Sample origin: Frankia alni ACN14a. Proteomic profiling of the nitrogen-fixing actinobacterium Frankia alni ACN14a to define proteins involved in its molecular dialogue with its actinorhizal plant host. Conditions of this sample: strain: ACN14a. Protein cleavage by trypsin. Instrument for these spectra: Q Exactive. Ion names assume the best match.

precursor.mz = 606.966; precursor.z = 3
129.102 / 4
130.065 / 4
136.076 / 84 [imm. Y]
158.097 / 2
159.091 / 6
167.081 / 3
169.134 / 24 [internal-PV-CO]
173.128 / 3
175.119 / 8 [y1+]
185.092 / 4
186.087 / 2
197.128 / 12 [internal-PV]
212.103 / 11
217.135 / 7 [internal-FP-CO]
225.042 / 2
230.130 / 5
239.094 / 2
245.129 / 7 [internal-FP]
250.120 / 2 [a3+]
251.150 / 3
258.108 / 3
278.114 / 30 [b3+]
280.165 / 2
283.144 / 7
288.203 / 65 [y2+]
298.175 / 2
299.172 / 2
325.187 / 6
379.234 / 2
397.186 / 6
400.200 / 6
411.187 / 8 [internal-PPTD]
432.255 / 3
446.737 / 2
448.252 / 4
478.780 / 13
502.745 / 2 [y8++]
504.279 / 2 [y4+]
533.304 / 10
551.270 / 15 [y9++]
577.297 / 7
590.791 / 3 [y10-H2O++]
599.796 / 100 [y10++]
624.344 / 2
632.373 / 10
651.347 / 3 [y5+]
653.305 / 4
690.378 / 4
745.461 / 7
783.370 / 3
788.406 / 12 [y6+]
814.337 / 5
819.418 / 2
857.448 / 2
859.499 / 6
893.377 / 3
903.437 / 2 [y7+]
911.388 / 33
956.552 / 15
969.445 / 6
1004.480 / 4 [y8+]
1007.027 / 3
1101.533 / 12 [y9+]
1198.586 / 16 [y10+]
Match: GGYFPVPPTDHFTDLR
Match confidence: 99%
Modifications: none | Molecular formula: C85H119N21O24 | Intensity explained: 64% | Protein's organism: Frankia alni